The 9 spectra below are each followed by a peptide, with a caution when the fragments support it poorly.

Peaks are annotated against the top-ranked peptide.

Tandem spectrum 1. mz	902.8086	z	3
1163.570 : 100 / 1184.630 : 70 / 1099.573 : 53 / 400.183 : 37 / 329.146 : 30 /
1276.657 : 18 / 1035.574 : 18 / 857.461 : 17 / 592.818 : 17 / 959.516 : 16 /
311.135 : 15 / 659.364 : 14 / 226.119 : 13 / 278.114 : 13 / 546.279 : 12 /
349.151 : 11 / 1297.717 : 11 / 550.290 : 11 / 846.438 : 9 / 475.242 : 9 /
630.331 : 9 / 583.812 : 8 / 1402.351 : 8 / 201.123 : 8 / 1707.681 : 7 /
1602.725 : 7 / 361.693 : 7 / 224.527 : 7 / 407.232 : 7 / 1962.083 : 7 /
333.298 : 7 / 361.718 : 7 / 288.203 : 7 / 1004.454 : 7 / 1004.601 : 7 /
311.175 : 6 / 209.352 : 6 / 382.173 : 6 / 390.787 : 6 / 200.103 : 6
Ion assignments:
846.438	y7
959.516	y8
1184.630	y10
592.818	y10^2
1297.717	y11
278.114	b2
349.151	b3
583.812	y10-18^2
Matches:
1. YNAISGNTFLNTILPQLTQENQVK [probable]

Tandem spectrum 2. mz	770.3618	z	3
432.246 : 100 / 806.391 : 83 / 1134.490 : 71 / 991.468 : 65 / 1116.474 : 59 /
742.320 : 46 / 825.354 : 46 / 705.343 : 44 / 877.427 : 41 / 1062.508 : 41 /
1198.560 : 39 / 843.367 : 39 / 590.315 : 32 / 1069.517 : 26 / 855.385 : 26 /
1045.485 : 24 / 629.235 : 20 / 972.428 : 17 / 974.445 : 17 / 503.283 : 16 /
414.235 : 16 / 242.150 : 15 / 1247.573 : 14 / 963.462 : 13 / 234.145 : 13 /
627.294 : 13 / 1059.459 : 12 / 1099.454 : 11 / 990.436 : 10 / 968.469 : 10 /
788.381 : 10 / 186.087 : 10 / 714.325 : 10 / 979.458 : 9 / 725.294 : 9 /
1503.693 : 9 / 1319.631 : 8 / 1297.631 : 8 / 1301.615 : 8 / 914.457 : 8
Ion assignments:
234.145	y2
432.246	y4
503.283	y5
590.315	y6
705.343	y7
806.391	y8
877.427	y9
991.468	y10
1062.508	y11
629.235	b6
742.320	b7
843.367	b8
990.436	b9
1134.490	b11
1247.573	b12
1503.693	b15
414.235	y4-18
788.381	y8-18
974.445	y10-17
1045.485	y11-17
725.294	b7-17
825.354	b8-18
972.428	b9-18
1059.459	b10-18
1116.474	b11-18
714.325	a7
186.087	int AN
242.150	int GLA
627.294	int PMGNNI
Matches:
1. DPMGNNITFSGLANATDSAPTSK [probable]

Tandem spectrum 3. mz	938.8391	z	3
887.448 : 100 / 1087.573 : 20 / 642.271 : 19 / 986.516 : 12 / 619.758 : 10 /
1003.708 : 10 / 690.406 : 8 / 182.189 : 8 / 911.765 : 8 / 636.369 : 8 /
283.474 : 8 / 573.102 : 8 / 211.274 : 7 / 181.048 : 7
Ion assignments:
887.448	y8
986.516	y9
1087.573	y10
642.271	int PINSDD
Matches:
1. FTLEPTLIATLAELDVTVPINSDDVK [possible]

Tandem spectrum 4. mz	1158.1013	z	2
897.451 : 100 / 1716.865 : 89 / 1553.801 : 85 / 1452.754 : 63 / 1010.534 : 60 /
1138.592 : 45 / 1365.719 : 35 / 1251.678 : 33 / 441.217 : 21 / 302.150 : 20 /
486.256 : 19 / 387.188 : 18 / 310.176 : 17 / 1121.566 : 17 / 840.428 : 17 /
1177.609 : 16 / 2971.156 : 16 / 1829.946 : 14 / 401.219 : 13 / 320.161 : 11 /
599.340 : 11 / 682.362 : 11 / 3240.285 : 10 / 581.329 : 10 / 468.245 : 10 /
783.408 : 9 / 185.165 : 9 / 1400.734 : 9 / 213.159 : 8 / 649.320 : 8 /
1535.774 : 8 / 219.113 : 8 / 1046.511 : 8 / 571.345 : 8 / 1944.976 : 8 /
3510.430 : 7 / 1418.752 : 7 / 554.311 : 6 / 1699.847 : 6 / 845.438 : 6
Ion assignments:
310.176	y2
441.217	y3
682.362	y5
783.408	y6
840.428	y7
897.451	y8
1010.534	y9
1138.592	y10
1251.678	y11
1365.719	y12
1452.754	y13
1553.801	y14
1716.865	y15
1829.946	y16
1944.976	y17
213.159	b2
486.256	b5
599.340	b6
1177.609	b11
1418.752	b13
1121.566	y10-17
1699.847	y15-17
468.245	b5-18
581.329	b6-18
845.438	b8-18
1046.511	b10-18
1400.734	b13-18
185.165	a2
571.345	a6
387.188	int LGTD
Matches:
1. VLGTDIYTSNLQIGGTQIMYK [confident]

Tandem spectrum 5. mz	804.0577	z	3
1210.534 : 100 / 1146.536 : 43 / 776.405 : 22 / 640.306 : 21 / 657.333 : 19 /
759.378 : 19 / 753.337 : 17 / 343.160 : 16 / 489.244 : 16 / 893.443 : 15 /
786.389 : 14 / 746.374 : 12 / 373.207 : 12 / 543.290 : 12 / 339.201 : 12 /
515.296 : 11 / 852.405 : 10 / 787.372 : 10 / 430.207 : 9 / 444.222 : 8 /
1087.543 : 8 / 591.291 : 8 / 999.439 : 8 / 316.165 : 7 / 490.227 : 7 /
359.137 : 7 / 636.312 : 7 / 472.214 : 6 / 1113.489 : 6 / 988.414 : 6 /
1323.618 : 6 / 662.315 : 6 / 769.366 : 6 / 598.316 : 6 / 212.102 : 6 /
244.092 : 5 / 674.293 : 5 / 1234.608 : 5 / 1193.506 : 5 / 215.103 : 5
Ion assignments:
753.337	y6
852.405	y7
999.439	y8
1113.489	y9
1210.534	y10
1323.618	y11
662.315	y11^2
215.103	b2
343.160	b3
490.227	b4
1087.543	b10
1146.536	y10-64
1193.506	y10-17
472.214	b4-18
339.201	int PLQ
359.137	int PNM(+15.99)
373.207	int STAL
598.316	int PLQSTA
Matches:
1. VDQFPLQSTALPNM(+15.99)VNFESEK [probable]

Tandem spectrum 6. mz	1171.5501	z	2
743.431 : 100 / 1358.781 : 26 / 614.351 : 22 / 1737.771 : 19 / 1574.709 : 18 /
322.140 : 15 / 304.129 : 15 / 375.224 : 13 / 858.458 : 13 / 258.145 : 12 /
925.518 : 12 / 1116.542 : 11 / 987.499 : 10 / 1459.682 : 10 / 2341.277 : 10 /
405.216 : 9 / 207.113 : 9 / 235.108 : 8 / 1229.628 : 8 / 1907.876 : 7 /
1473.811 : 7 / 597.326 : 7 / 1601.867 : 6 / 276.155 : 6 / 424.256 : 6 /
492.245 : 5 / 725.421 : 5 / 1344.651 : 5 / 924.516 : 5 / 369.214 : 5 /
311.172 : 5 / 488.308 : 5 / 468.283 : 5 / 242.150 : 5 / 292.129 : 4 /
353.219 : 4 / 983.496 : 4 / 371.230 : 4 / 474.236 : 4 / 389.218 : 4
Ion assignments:
276.155	y2
375.224	y3
488.308	y4
743.431	y7
858.458	y8
987.499	y9
1116.542	y10
1229.628	y11
1344.651	y12
1459.682	y13
1574.709	y14
1737.771	y15
1907.876	y17
235.108	b2
322.140	b3
492.245	b5
258.145	y2-18
725.421	y7-18
304.129	b3-18
474.236	b5-18
207.113	a2
369.214	int PGTI
371.230	int SLGL
468.283	int PGTIV
597.326	int PGTIVE
Matches:
1. AYSLGLYDDDLEEDPGTIVEK [confident]

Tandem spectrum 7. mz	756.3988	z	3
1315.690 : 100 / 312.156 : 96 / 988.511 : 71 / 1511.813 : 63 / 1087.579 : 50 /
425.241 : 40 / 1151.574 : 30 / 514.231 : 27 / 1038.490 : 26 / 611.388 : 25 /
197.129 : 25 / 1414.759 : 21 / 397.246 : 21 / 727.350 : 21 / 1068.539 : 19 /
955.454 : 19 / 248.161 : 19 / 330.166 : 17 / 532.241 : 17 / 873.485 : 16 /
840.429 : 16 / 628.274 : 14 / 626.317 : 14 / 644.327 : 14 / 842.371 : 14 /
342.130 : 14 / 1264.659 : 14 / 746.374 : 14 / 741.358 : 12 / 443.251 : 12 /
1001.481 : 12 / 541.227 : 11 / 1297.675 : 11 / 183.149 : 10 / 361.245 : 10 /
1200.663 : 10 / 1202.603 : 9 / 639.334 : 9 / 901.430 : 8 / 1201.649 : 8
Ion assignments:
1001.481	y8
1297.675	y11-17
197.129	a2
Matches:
1. (-17.03)-QLIPIYNQISIQFADLHDR [possible]

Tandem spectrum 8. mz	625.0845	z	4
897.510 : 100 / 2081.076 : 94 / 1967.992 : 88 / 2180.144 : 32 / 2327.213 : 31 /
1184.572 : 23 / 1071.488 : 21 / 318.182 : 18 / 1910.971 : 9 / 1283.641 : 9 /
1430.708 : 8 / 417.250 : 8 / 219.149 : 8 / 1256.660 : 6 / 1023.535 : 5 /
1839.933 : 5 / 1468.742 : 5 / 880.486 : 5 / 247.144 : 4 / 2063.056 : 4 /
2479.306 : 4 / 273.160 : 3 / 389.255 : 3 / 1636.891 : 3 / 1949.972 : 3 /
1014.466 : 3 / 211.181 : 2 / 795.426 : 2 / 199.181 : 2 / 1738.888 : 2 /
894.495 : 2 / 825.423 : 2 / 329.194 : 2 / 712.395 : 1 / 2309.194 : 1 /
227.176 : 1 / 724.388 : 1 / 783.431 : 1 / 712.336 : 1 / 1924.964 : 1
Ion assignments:
329.194	y3
897.510	y8
1256.660	y11
1468.742	y13
1738.888	y15
1839.933	y16
1910.971	y17
1967.992	y18
2081.076	y19
2180.144	y20
2327.213	y21
318.182	b3
417.250	b4
712.395	y6-17
783.431	y7-17
880.486	y8-17
1949.972	y18-18
2063.056	y19-18
2309.194	y21-18
389.255	a4
219.149	int FV-28
247.144	int FV
Matches:
1. GIFVIGATNRPDMIDPAMLRPGR [confident]

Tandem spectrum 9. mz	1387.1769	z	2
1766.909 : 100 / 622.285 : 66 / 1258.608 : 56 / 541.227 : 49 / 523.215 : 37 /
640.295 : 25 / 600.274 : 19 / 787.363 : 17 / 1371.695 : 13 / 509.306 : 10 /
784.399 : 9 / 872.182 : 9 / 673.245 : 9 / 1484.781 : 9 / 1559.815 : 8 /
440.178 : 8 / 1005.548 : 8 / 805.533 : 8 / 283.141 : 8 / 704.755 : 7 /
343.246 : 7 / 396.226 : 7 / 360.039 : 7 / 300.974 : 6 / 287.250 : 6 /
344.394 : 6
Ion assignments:
600.274	y5
784.399	y7
1258.608	y11
1371.695	y12
1484.781	y13
1766.909	y17
440.178	b4
541.227	b5
640.295	b6
787.363	b7
523.215	b5-18
622.285	b6-18
283.141	int PGGA
396.226	int PGGAI
509.306	int PGGAIL
Matches:
1. (-17.03)-QNVDTVFGYPGGAILPVYDAIHNSDK [probable]

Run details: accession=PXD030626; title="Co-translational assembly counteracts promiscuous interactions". The sample was taken from Saccharomyces cerevisiae. Proteins were subjected to digestion with trypsin. The peptides were measured on Orbitrap Fusion Lumos. Where isotope peaks gave a fragment's charge, it was converted to its singly charged m/z.